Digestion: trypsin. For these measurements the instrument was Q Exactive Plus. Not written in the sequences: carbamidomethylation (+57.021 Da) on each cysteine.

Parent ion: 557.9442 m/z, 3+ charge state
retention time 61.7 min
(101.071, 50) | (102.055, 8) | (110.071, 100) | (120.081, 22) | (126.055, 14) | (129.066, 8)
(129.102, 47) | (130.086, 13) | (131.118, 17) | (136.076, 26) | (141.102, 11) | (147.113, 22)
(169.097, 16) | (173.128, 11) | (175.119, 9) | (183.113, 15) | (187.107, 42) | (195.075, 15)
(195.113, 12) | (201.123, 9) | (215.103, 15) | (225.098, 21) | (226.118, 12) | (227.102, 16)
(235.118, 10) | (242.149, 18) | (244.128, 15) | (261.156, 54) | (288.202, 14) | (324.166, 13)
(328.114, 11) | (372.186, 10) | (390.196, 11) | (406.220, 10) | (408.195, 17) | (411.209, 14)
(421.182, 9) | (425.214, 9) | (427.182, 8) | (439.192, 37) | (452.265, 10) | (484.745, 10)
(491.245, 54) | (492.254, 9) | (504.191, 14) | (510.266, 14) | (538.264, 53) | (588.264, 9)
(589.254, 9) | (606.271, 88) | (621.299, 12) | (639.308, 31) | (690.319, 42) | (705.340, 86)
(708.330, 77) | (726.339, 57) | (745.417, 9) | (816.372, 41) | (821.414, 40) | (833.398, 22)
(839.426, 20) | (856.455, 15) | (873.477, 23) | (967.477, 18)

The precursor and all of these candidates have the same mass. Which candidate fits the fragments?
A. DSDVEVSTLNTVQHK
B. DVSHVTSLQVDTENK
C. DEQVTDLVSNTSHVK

B
In terms of matched b and y ions, the counts are 1 for A, 14 for B and 1 for C.

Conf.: confident
Ions assigned: 110.071: imm(H); 606.271: y5; 705.340: y6; 708.330: b7-18; 726.339: b7; 491.245: y4; 261.156: y2; 538.264: b5; 101.071: imm(Q); 129.102: y1-18; 187.107: a2; 816.372: y7-17; 821.414: b8-18; 439.192: b4; 639.308: b6; 147.113: y1; 833.398: y7; 225.098: int(SH); 839.426: b8; 967.477: b9; 242.149: int(LQ); 408.195: y7-18^2+; 215.103: b2; 183.113: int(VT-18); 244.128: y2-17; 411.209: b8-18^2+; 510.266: a5; 130.086: y1-17; 324.166: int(VSH); 621.299: b6-18; 390.196: y3; 173.128: int(VT-28); 372.186: y3-18; 201.123: int(VT); 421.182: b4-18; 425.214: int(SHVT); 588.264: y5-18; 102.055: imm(E)